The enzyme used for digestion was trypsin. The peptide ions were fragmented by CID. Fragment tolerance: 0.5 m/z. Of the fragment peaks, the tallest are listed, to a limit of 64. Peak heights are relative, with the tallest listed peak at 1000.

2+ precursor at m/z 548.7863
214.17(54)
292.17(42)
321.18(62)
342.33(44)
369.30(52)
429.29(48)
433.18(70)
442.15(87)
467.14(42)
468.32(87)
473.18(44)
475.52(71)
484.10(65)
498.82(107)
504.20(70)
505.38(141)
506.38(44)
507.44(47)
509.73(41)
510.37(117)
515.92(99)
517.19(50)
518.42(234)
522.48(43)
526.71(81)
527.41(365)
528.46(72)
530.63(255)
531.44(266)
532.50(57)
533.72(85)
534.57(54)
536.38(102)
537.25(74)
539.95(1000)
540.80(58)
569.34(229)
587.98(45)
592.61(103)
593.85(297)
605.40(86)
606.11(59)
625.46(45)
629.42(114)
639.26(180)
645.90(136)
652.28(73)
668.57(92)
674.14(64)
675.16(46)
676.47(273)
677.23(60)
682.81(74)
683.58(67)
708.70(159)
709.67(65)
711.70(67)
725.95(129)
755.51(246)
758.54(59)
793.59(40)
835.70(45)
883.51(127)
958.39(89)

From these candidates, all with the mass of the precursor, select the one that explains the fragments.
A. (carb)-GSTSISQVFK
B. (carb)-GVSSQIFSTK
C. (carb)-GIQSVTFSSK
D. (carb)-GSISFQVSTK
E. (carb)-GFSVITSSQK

C

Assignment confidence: probable, 85%
Labelled peaks: {"y3": 321.18, "y4": 468.32, "y5": 569.34, "y6": 668.57, "y7": 755.51, "y8": 883.51, "y9^2": 498.82, "b2": 214.17, "b3": 342.33, "b4": 429.29, "b6": 629.42, "b5-18": 510.37, "b7-18": 758.54, "precursor-18^2": 539.95}